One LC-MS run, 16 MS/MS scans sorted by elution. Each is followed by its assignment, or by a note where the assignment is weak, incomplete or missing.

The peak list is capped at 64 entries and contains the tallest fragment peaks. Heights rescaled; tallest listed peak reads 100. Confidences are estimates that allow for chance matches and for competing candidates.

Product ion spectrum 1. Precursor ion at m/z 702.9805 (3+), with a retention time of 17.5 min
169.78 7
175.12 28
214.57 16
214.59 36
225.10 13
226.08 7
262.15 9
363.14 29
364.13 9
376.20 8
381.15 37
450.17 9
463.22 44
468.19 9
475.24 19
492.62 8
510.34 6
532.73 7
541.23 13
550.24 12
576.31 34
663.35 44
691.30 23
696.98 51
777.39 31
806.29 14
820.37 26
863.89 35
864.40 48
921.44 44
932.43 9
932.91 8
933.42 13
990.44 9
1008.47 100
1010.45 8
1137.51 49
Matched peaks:
m/z 175.12: y1
m/z 262.15: y2
m/z 376.20: y3
m/z 463.22: y4
m/z 576.31: y5
m/z 663.35: y6
m/z 777.39: y7
m/z 921.44: y9
m/z 1008.47: y10
m/z 1137.51: y11
m/z 820.37: y16++
m/z 863.89: y17++
m/z 932.43: y18++
m/z 381.15: b3
m/z 468.19: b4
m/z 550.24: b10++
m/z 226.08: b2-H2O
m/z 363.14: b3-H2O
m/z 450.17: b4-H2O
m/z 541.23: b10-H2O++
m/z 696.98: parent-H2O+++
m/z 225.10: internal HS
m/z 864.40: y17++ M+1
What it could be:
- ENHSSEGTKESGSNSLSNSR - 99%
Backbone bonds with an ion: 13 of 19
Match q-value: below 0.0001
Protein match: Putative RNA-binding protein 15B (Rbm15b, Q6PHZ5)

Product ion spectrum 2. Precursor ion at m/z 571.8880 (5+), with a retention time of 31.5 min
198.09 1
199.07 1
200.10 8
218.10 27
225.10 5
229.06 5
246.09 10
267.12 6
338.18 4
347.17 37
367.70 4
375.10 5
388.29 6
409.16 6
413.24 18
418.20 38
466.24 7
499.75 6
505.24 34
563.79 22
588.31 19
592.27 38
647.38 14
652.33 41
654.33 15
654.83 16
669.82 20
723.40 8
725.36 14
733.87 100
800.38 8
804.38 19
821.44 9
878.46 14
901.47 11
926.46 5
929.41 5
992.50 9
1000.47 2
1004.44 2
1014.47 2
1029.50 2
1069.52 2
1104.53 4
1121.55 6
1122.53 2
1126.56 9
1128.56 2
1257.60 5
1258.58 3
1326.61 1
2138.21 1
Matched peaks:
m/z 388.29: y3
m/z 647.38: y6
m/z 367.70: y7++
m/z 821.44: y8
m/z 878.46: y9
m/z 992.50: y10
m/z 1121.55: y11
m/z 725.36: y14++
m/z 1104.53: y11-NH3
What it could be:
- AALSHQLGSPSNKDSLQENGSSSGDLKK - 90%
Backbone bonds with an ion: 8 of 27
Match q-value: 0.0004
Protein match: Sal-like protein 4 (Sall4, Q8BX22)

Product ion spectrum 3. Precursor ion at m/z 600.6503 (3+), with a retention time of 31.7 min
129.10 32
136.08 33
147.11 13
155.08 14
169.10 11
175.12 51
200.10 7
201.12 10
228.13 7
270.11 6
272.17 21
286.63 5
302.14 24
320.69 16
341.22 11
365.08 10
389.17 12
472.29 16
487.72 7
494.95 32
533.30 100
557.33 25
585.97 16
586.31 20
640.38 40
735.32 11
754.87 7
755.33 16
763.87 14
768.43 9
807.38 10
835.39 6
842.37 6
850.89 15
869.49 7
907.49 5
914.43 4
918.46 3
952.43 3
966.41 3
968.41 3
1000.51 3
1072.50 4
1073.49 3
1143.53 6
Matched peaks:
m/z 175.12: y1
m/z 472.29: y4
m/z 272.17: y5++
m/z 640.38: y6
m/z 320.69: y6++
m/z 768.43: y8
m/z 869.49: y9
m/z 494.95: y14+++
m/z 763.87: b15++
m/z 228.13: y4-NH3++
m/z 533.30: y11-H2O++
m/z 914.43: b8-NH3
m/z 1072.50: b10-NH3
m/z 1143.53: b11-NH3
m/z 754.87: b15-H2O++
m/z 169.10: internal AP
m/z 201.12: internal TV
What it could be:
- SDDRRSTLTGAPAPTVR - 90%
Backbone bonds with an ion: 8 of 16
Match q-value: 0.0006

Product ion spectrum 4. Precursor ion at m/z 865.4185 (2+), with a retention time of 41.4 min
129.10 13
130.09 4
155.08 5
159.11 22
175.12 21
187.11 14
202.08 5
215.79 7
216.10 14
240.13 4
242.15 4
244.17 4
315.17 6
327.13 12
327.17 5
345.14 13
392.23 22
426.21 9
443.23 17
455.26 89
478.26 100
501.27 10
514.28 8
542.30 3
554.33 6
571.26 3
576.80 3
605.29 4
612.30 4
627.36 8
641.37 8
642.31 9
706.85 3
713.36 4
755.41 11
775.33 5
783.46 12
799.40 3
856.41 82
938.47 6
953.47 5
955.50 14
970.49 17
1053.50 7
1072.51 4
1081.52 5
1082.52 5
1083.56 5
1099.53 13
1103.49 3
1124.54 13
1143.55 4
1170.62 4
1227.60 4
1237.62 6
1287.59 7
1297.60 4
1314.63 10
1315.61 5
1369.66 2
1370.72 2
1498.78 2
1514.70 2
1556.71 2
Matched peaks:
m/z 175.12: y1
m/z 443.23: y4
m/z 514.28: y5
m/z 627.36: y6
m/z 783.46: y7
m/z 955.50: y9
m/z 478.26: y9++
m/z 345.14: b3
m/z 775.33: b7
m/z 1103.49: b10
m/z 1287.59: b12
m/z 426.21: y4-NH3
m/z 938.47: y9-NH3
m/z 1053.50: y10-NH3
m/z 1124.54: y11-NH3
m/z 1237.62: y12-NH3
m/z 327.13: b3-H2O
m/z 571.26: b5-H2O
m/z 856.41: parent-H2O++
m/z 216.10: internal SQ
What it could be:
- ESQMLADGDRLAPNGR - 90%
Backbone bonds with an ion: 7 of 15
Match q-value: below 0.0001
Protein match: Mitotic deacetylase associated SANT domain protein (Mideas, E9Q2I4)

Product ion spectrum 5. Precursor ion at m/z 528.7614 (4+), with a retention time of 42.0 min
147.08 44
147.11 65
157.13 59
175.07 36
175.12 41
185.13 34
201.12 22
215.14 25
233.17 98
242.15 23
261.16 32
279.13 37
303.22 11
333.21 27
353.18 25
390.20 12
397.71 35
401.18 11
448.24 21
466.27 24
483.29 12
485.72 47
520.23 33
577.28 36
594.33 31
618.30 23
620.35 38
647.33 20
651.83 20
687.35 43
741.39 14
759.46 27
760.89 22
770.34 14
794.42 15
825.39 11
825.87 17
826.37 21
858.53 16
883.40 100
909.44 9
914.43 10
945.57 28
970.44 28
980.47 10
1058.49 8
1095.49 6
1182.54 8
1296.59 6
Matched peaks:
m/z 147.11: y1
m/z 390.20: y3
m/z 647.33: y5
m/z 794.42: y6
m/z 397.71: y6++
m/z 909.44: y7
m/z 980.47: y8
m/z 1095.49: y9
m/z 1182.54: y10
m/z 1296.59: y11
m/z 770.34: y13++
m/z 261.16: b2
m/z 825.87: y14-NH3++
m/z 233.17: a2
m/z 826.37: y14-NH3++ M+1
What it could be:
- FLALQDKNSDADFKENEK - 99%
Backbone bonds with an ion: 11 of 17
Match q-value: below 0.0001
Protein match: E3 SUMO-protein ligase NSE2 (Nsmce2, Q91VT1)

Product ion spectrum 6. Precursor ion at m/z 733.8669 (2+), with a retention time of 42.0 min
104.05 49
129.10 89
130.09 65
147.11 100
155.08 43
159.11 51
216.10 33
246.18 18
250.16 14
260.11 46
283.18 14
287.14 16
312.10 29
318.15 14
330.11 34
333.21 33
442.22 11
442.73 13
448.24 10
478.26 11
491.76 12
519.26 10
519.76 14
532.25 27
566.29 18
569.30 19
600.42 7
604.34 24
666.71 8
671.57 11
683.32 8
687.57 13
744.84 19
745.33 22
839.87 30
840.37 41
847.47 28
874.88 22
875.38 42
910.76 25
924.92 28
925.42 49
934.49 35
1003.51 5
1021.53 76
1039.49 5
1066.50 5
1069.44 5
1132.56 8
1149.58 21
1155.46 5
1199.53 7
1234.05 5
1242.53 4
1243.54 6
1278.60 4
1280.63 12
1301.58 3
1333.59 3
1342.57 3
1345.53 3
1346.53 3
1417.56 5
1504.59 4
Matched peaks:
m/z 604.34: y5
m/z 934.49: y9
m/z 1021.53: y10
m/z 1149.58: y11
m/z 1280.63: y12
m/z 318.15: b3
m/z 1003.51: y10-H2O
m/z 1132.56: y11-NH3
m/z 566.29: y11-H2O++
m/z 159.11: a2
m/z 104.05: M immonium
What it could be:
- SVMQSSGSVTQSLR - 90%
Backbone bonds with an ion: 5 of 13
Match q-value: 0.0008
Protein match: SUMO-interacting motif-containing protein 1 (Simc1, E9Q6E9)

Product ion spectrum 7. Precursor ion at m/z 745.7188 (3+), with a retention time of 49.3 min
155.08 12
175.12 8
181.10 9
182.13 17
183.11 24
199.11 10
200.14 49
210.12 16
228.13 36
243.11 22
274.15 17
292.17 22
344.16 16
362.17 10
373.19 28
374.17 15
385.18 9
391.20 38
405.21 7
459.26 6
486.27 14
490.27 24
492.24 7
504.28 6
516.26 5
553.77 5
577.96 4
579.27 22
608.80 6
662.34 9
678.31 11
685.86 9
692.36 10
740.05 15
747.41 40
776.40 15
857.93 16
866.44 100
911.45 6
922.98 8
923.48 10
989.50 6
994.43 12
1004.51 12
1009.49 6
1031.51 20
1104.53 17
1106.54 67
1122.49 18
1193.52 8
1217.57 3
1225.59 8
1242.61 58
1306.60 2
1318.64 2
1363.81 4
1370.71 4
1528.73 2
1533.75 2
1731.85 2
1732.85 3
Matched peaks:
m/z 405.21: y4
m/z 492.24: y5
m/z 579.27: y6
m/z 692.36: y7
m/z 1031.51: y10
m/z 516.26: y10++
m/z 1242.61: y12
m/z 1370.71: y13
m/z 685.86: y13++
m/z 1533.75: y14
m/z 1731.85: y16
m/z 866.44: y16++
m/z 922.98: y17++
m/z 1004.51: y18++
m/z 228.13: b2
m/z 391.20: b3
m/z 504.28: b4
m/z 1225.59: y12-NH3
m/z 857.93: y16-NH3++
m/z 210.12: b2-H2O
m/z 373.19: b3-H2O
m/z 374.17: b3-NH3
m/z 486.27: b4-H2O
m/z 200.14: a2
m/z 740.05: parent-NH3+++
m/z 181.10: internal PT-H2O
m/z 199.11: internal PT
m/z 243.11: internal NQ
m/z 292.17: internal YK
m/z 344.16: internal PTY-H2O
m/z 362.17: internal PTY
m/z 490.27: internal PTYK
m/z 923.48: y17++ M+1
m/z 1732.85: y16 M+1
What it could be:
- QVYIPTYKPNPNQISSSNGK - 99%
Backbone bonds with an ion: 11 of 19
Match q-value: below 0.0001
Protein match: Metastasis-associated protein MTA3 (Mta3, Q924K8)

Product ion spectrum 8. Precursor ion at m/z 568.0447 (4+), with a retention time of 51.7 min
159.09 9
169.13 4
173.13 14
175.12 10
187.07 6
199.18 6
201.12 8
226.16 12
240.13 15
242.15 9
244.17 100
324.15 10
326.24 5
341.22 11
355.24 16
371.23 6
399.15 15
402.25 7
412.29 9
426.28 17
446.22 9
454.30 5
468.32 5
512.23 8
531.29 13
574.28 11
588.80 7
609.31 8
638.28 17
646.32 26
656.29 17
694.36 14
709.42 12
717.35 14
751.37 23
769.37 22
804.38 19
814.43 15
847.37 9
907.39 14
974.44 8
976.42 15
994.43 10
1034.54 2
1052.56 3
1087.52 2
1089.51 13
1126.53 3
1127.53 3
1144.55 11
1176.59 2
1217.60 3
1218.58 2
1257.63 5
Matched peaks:
m/z 244.17: y2
m/z 446.22: y4
m/z 574.28: y5
m/z 847.37: y8
m/z 976.42: y9
m/z 1089.51: y10
m/z 1217.60: y11
m/z 609.31: y11++
m/z 694.36: y13++
m/z 656.29: b6
m/z 769.37: b7
m/z 1052.56: b10
m/z 226.16: y2-H2O
m/z 240.13: b2-H2O
m/z 638.28: b6-H2O
m/z 751.37: b7-H2O
m/z 187.07: internal GE
m/z 399.15: internal PDGE
m/z 412.29: internal LGIK
m/z 512.23: internal PDGEL
What it could be:
- EKPDGELLGIKLESGEQSDPK - 99%
Backbone bonds with an ion: 10 of 20
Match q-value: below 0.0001
Protein match: Treacle protein (Tcof1, O08784)

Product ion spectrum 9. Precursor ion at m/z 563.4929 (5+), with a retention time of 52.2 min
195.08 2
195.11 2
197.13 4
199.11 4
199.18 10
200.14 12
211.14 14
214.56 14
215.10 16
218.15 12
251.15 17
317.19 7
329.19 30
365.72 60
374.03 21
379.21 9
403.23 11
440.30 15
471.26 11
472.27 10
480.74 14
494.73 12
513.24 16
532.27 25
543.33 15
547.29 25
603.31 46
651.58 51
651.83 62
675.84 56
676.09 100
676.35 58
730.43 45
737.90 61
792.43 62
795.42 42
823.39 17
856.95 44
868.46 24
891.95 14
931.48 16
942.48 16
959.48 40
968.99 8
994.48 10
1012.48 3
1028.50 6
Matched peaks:
m/z 329.19: y3
m/z 543.33: y5
m/z 792.43: y14++
m/z 856.95: y15++
m/z 968.99: y17++
m/z 211.14: b2
What it could be:
- IPPRGSDGPSHESEDFPRPLVTLPGR - 60%

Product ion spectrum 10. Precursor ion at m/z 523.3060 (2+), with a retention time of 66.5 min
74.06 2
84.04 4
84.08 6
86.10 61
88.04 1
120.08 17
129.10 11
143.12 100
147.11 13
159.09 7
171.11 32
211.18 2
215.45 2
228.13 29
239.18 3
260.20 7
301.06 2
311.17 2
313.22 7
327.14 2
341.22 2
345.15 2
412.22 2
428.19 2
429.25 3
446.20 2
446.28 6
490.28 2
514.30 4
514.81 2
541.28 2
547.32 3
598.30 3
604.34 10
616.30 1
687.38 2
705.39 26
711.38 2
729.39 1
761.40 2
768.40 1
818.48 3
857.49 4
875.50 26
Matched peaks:
m/z 147.11: y1
m/z 260.20: y2
m/z 446.28: y3
m/z 547.32: y4
m/z 604.34: y5
m/z 705.39: y6
m/z 818.48: y7
m/z 875.50: y8
m/z 171.11: b2
m/z 228.13: b3
m/z 341.22: b4
m/z 129.10: y1-H2O
m/z 429.25: y3-NH3
m/z 687.38: y6-H2O
m/z 857.49: y8-H2O
m/z 768.40: b8-H2O
m/z 143.12: a2
m/z 313.22: a4
m/z 514.30: parent-H2O++
m/z 327.14: internal GTW-H2O
m/z 345.15: internal GTW
m/z 446.20: internal TGTW
m/z 74.06: T immonium
m/z 84.08: K-NH3 immonium
m/z 86.10: L/I immonium
m/z 159.09: W immonium
What it could be:
- GLGLTGTWLK - 99%
Backbone bonds with an ion: 8 of 9
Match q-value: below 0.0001
Protein match: Methylated-DNA--protein-cysteine methyltransferase (Mgmt, P26187)

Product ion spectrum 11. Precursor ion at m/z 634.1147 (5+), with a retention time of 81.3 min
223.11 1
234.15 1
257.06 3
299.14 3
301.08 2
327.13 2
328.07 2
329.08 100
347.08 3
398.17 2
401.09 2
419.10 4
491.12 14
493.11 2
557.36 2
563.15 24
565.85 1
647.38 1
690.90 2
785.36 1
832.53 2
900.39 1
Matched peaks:
m/z 234.15: y2
m/z 557.36: y5
m/z 832.53: y7
m/z 565.85: y10++
m/z 647.38: y11++
m/z 690.90: y12++
m/z 327.13: b2
m/z 398.17: b3
m/z 299.14: a2
What it could be:
- YYAVNFPMRDGIDDESYGQIFKPIISK - 90%
Backbone bonds with an ion: 8 of 26
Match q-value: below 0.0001
Protein match: Histone deacetylase 2 (Hdac2, P70288)

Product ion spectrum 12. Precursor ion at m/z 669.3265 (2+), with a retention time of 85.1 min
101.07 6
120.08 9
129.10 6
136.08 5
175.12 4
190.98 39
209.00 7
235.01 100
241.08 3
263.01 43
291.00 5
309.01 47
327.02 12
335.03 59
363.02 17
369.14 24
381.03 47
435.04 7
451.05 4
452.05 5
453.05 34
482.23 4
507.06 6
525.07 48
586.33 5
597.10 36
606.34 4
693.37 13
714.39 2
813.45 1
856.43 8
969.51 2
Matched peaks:
m/z 175.12: y1
m/z 606.34: y5
m/z 693.37: y6
m/z 856.43: y7
m/z 969.51: y8
m/z 241.08: b2
m/z 369.14: b3
m/z 482.23: b4
m/z 101.07: Q immonium
m/z 120.08: F immonium
m/z 136.08: Y immonium
What it could be:
- [Gln->pyro-Glu]-QEQLYSGLFNR - 90%
Backbone bonds with an ion: 6 of 10
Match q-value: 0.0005
Protein match: SWI/SNF-related matrix-associated actin-dependent regulator of chromatin subfamily A containing DEAD/H box 1 (Smarcad1, Q04692)

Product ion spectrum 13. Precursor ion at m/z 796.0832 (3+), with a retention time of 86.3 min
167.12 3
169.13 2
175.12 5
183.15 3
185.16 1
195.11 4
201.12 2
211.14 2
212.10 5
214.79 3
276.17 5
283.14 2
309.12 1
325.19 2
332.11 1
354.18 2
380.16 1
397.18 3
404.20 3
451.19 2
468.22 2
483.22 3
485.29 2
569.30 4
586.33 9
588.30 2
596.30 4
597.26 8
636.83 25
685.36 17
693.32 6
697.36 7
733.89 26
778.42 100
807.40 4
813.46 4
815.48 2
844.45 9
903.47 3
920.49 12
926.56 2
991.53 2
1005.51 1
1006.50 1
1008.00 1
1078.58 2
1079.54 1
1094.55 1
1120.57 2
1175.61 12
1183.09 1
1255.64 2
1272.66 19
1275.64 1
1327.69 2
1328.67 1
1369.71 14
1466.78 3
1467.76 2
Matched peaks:
m/z 175.12: y1
m/z 276.17: y2
m/z 844.45: y8
m/z 991.53: y9
m/z 1175.61: y11
m/z 588.30: y11++
m/z 1272.66: y12
m/z 636.83: y12++
m/z 1369.71: y13
m/z 685.36: y13++
m/z 1466.78: y14
m/z 733.89: y14++
m/z 212.10: b2
m/z 397.18: b4
m/z 468.22: b5
m/z 597.26: b6
m/z 807.40: b8
m/z 920.49: b9
m/z 1255.64: y12-NH3
m/z 309.12: b3-NH3
m/z 380.16: b4-NH3
m/z 451.19: b5-NH3
m/z 693.32: b7-NH3
m/z 903.47: b9-NH3
m/z 167.12: internal PP-CO
m/z 183.15: internal LP-CO
m/z 195.11: internal PP
m/z 211.14: internal LP
m/z 283.14: internal PNA
m/z 354.18: internal PNAA
m/z 483.22: internal PNAAE
m/z 596.30: internal PNAAEL
What it could be:
- NPNAAELPLPPPPSFPTIGAETR - 99%
Backbone bonds with an ion: 13 of 22
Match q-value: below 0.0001
Protein match: Histone-lysine N-methyltransferase SETD5 (Setd5, Q5XJV7)

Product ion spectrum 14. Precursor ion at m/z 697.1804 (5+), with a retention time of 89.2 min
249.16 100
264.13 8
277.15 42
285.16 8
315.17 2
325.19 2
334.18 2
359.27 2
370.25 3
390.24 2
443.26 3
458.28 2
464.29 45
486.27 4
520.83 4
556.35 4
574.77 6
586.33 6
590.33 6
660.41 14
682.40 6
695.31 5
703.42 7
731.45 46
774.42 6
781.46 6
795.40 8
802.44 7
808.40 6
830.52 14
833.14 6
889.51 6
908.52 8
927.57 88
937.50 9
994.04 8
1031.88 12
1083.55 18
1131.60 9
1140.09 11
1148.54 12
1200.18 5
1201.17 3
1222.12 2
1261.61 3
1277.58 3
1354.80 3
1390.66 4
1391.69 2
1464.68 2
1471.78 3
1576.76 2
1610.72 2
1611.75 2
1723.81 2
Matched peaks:
m/z 359.27: y3
m/z 660.41: y6
m/z 731.45: y7
m/z 830.52: y8
m/z 927.57: y9
m/z 464.29: y9++
m/z 520.83: y10++
m/z 1354.80: y13
m/z 277.15: b2
m/z 390.24: b3
m/z 249.16: a2
m/z 285.16: internal IGN
m/z 315.17: internal NLS
m/z 325.19: internal PVAG
m/z 334.18: internal YIG
m/z 443.26: internal KDAK
What it could be:
- LYIGNLSDHAGPADLESVFKDAKIPVAGPFLVK - 90%
Backbone bonds with an ion: 9 of 32
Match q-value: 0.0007
Protein match: Insulin-like growth factor 2 mRNA-binding protein 3 (Igf2bp3, Q9CPN8)

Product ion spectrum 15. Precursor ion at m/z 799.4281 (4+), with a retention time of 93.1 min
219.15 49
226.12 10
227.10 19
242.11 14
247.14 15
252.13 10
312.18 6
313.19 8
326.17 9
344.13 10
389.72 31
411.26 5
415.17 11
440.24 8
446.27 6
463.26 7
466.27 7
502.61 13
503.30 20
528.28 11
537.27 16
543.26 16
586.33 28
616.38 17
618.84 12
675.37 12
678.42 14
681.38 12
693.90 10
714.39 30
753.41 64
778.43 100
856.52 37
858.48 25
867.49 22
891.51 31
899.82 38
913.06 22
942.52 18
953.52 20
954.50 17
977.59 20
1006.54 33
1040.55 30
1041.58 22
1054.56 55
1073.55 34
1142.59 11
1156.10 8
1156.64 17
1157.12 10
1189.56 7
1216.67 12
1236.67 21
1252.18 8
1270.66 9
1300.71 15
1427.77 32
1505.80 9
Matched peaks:
m/z 528.28: y4
m/z 1040.55: y9
m/z 1236.67: y11
m/z 618.84: y11++
m/z 1505.80: y14
m/z 753.41: y14++
m/z 502.61: y14+++
m/z 858.48: y16++
m/z 942.52: y18++
What it could be:
- YSVFNFLTLPEPAPLPTAPVPSEKAPQQR - 60%

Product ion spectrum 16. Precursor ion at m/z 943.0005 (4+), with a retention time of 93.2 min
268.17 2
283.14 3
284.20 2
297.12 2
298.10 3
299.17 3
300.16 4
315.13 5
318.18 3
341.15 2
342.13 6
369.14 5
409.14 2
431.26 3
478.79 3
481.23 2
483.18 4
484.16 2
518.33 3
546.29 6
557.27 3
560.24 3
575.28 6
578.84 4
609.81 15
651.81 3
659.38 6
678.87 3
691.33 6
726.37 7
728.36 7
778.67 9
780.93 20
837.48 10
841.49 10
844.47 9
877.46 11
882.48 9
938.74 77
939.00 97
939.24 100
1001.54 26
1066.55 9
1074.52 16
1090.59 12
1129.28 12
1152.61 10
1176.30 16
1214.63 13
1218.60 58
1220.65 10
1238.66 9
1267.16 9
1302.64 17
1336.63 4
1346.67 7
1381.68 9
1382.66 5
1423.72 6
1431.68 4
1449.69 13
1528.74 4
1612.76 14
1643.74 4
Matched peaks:
m/z 478.79: y9++
m/z 578.84: y11++
m/z 678.87: y13++
m/z 780.93: y15++
m/z 837.48: y16++
m/z 1001.54: y19++
m/z 882.48: y25+++
m/z 315.13: b3
m/z 841.49: y8-H2O
m/z 297.12: b3-H2O
m/z 298.10: b3-NH3
m/z 369.14: b4-NH3
m/z 483.18: b5-H2O
m/z 484.16: b5-NH3
m/z 1220.65: b12-NH3
m/z 938.74: parent-NH3++++
m/z 284.20: internal LIG
m/z 299.17: internal QLG
m/z 300.16: internal IGE
m/z 939.00: parent-NH3++++ M+1
m/z 939.24: parent-NH3++++ M+2
What it could be:
- QDAADAALRVLIGESEKAEQLGFAEVTPVTGASLRR - 60%

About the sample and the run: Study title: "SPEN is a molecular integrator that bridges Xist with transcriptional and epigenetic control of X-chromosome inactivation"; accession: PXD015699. Species: Mus musculus. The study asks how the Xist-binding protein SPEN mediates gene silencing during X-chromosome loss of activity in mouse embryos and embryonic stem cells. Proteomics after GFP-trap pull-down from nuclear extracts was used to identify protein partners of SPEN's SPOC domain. Experimental condition: material: nuclear extract; extract: GFP-trap immunoprecipitate. Enzymatic digestion was performed using trypsin. Spectra from Q Exactive HF-X, fragmentation method HCD.